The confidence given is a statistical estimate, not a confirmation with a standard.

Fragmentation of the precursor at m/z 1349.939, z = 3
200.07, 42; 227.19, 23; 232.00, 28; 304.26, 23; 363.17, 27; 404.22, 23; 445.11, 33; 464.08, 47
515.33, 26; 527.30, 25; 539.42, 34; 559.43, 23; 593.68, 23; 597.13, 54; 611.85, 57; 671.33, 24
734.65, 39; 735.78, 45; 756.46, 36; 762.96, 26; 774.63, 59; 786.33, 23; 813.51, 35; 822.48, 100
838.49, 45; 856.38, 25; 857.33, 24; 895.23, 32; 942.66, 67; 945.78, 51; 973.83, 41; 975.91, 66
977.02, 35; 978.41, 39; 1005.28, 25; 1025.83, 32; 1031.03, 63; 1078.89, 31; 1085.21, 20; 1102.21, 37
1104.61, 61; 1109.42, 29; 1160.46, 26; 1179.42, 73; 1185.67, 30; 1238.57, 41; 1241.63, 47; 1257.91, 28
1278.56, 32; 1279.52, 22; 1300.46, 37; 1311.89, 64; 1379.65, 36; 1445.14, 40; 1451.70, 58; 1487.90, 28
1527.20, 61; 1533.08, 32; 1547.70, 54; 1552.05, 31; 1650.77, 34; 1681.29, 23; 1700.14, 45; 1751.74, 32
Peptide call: [+42.0106]-TTEATSGIELNDSRQPEDQEEQPATSSEESQQVQEK 0.90
Mods: acetylation on the N-terminus
Residues the ladder does not order: T1-A4, S6-N11, D12-E21, P23-A24, E28-V33, Q34-K36
Fragment ions: 227.19 is b2-H2O; 404.22 is y3; 445.11 is b4; 774.63 is y14++; 838.49 is y15++; 1104.61 is y9; 1278.56 is y11; 1279.52 is y11 M+1; 1379.65 is y12; 1445.14 is y25++; 1547.70 is y14; 1751.74 is y31++

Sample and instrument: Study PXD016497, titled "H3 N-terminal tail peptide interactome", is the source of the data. The sample analysed here came from Xenopus laevis. Experimental condition: material: egg extract; extract: biotinylated H3.3 N-terminal tail peptide pull-down, streptavidin beads. The protein sample was treated with trypsin for digestion. How were the spectra acquired? On Orbitrap Fusion, using HCD. Fragment masses are of low resolution, good to about 0.5 m/z.